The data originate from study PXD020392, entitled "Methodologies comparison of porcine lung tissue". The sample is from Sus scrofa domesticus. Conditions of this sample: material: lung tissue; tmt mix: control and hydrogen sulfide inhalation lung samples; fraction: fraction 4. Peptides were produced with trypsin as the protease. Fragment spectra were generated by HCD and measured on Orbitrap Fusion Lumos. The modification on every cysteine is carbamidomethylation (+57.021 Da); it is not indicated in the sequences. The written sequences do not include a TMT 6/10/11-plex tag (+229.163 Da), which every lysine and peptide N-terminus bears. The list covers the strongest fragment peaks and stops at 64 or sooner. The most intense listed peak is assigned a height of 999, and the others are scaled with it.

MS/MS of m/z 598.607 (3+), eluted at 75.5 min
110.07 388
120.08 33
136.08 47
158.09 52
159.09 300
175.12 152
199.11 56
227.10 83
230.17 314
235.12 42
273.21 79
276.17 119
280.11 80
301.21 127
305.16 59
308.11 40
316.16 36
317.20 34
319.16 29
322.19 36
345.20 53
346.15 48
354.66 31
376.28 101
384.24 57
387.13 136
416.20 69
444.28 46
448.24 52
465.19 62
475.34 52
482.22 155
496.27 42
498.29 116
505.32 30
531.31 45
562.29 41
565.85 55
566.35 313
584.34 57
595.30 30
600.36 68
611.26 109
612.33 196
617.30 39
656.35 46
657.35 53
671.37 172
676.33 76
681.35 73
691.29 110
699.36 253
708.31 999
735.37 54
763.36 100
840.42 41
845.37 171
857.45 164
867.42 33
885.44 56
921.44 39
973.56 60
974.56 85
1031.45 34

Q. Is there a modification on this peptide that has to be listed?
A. Yes. Reportable: oxidation on M2.

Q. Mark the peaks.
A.
- 110.07: imm H
- 120.08: imm F
- 158.09: y(1)-NH3
- 159.09: imm W
- 175.12: y(1)
- 199.11: internal PE-CO
- 227.10: internal PE
- 230.17: cleaved tag
- 235.12: internal HP
- 273.21: a(1)
- 280.11: internal CF-CO
- 301.21: b(1)
- 305.16: y(2)-NH3
- 308.11: internal CF
- 322.19: y(2)
- 346.15: y(5)-NH3 2+
- 354.66: y(5) 2+
- 384.24: b(2)-CH4SO
- 387.13: internal PEC
- 448.24: b(2)
- 465.19: y(3)-NH3
- 482.22: y(3)
- 498.29: b(3)-CH4SO
- 562.29: b(3)
- 611.26: y(4)
- 612.33: b(4)-CH4SO
- 676.33: b(4)
- 691.29: y(5)-NH3
- 699.36: b(5)-CH4SO
- 708.31: y(5)
- 735.37: a(5)
- 763.36: b(5)
- 845.37: y(6)
- 885.44: b(6)-CH4SO
- 1031.45: y(7)

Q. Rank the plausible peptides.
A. AM[Oxidation]NNSWHPECFR, secure, 99%

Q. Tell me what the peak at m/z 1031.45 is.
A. What appears at m/z 1031.45 is y(7), namely the last 7 residues (WHPECFR), charge 1+.

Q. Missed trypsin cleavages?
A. Missed sites: 0.